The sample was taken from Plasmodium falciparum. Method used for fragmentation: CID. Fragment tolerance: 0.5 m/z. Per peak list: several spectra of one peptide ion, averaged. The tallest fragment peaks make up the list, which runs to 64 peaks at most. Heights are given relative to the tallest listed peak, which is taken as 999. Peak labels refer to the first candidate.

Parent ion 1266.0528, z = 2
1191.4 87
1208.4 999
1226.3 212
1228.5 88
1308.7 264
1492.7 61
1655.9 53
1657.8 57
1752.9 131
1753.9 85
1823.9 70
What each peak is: 1308.7: y11, 1752.9: y14 +YNS(+79.97), 1657.8: b14-H2O, 1753.9: y14 13C
Candidate: LFASMNDYNS(+79.97)PNKLFSEQMSK
ID confidence: tentative, 45%
Alternative assignments: LFASMNDY(+79.97)NSPNKLFSEQMSK [doubtful, 5%]; something else [tentative, 50%]
The fragments leave the site open.